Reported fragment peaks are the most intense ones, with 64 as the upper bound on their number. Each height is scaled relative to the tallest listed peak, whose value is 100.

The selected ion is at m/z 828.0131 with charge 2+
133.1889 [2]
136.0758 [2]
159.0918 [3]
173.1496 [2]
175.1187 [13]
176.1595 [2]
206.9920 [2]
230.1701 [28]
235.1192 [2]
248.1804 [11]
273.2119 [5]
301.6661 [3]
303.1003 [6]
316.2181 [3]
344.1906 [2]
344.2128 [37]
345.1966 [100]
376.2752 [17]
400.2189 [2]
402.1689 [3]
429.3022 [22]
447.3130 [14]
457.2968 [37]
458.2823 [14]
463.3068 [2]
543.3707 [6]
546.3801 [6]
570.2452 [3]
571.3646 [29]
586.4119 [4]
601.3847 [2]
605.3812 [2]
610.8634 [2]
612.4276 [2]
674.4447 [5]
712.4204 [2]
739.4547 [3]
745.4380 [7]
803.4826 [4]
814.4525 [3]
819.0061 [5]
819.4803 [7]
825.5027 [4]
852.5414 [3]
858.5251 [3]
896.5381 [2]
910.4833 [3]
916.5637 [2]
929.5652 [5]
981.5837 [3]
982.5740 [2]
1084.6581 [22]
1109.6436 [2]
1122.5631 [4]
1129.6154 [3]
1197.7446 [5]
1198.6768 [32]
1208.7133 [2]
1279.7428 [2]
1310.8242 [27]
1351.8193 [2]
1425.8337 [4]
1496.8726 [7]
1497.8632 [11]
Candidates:
#1 (+229.16)-DLLPALEQVAK(+229.16) [0.99]
Share of listed intensity explained: 56%
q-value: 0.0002
Protein match: Chaperonin GroEL (groL, A0A6P1ZMB9)
Organism: Oceanidesulfovibrio marinus
Precursor neutral mass: 1654.012 Da
Residues the ladder does not order: P4-A5
Fragment ions:
| m/z | ion |
|---|---|
| 230.1701 | whole tag |
| 345.1966 | b_1+ |
| 376.2752 | y_1+ |
| 429.3022 | y_2-H2O+ |
| 447.3130 | y_2+ |
| 458.2823 | b_2+ |
| 543.3707 | a_3+ |
| 546.3801 | y_3+ |
| 571.3646 | b_3+ |
| 674.4447 | y_4+ |
| 739.4547 | b_5+ |
| 803.4826 | y_5+ |
| 819.0061 | p-H2O++ |
| 852.5414 | b_6+ |
| 916.5637 | y_6+ |
| 981.5837 | b_7+ |
| 1084.6581 | y_8+ |
| 1109.6436 | b_8+ |
| 1197.7446 | y_9+ |
| 1208.7133 | b_9+ |
| 1279.7428 | b_10+ |
| 1310.8242 | y_10+ |
Further peaks fit a co-eluting peptide: (+229.16)-NIPSAIAQTLLER/2 at m/z 827.99, with y_1+ 175.1187, b_2+ 457.2968, b_5+ 712.4204, b_6+ 825.5027, b_7+ 896.5381, y_11+ 1198.6768, b_11+ 1351.8193

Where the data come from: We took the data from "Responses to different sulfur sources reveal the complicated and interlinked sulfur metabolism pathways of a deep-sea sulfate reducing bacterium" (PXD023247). The sample was sourced from Oceanidesulfovibrio marinus. Digestion protease: trypsin. Which instrument and fragmentation? Q Exactive Plus and HCD.